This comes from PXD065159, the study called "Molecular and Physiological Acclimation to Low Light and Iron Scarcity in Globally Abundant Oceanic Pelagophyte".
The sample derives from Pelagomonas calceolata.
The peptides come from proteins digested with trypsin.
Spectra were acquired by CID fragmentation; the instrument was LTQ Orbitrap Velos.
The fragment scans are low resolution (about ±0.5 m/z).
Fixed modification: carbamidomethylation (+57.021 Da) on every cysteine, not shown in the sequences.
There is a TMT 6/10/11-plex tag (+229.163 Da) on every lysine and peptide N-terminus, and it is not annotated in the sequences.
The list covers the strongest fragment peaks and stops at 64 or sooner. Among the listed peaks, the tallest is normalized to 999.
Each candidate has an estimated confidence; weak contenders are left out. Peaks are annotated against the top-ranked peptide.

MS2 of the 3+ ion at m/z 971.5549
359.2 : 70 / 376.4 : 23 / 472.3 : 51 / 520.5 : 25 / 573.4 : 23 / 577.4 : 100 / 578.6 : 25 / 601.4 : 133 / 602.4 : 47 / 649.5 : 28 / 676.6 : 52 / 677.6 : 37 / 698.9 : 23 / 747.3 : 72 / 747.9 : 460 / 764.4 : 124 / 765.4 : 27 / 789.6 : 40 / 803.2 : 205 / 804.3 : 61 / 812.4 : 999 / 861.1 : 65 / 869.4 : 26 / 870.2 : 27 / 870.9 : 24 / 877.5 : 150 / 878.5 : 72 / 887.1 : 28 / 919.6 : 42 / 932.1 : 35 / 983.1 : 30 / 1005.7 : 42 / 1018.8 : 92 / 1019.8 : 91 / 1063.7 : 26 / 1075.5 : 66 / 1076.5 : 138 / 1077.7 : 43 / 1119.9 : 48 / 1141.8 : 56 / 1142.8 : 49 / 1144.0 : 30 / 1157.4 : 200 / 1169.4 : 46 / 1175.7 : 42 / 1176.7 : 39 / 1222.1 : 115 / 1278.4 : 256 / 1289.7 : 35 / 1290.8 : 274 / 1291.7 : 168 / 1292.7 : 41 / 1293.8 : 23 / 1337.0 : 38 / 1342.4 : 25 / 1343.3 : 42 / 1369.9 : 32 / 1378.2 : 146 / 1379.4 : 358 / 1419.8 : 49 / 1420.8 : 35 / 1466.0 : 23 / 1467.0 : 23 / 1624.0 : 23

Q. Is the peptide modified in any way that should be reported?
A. None.

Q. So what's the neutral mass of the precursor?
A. Neutral mass = 3 × (m/z − 1.00728) = 2911.643 Da.

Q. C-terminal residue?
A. It is lysine (K).

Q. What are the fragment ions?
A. 376.4 y1 | 520.5 y3 | 577.4 y4 | 789.6 y6 | 1141.8 y10 | 649.5 y11 2+ | 747.9 y13 2+ | 812.4 y14 2+ | 1018.8 y19 2+ | 359.2 b1 | 472.3 b2 | 601.4 b3 | 764.4 b4 | 877.5 b5 | 1005.7 b7 | 1076.5 b8 | 1175.7 b9 | 1290.8 b10 | 1419.8 b11 | 803.2 y14-H2O 2+ | 573.4 a3 | 602.4 b3 13C | 765.4 b4 13C | 878.5 b5 13C | 1142.8 y10 13C | 1176.7 b9 13C | 1291.7 b10 13C | 1420.8 b11 13C

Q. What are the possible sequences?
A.
1) ELEYLAGAVDEPVRPLAAIVGGSK: high, 99%

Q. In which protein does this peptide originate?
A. Phosphoglycerate kinase (PCAL00307_LOCUS12617, A0A7S4E910), residues 208 to 231.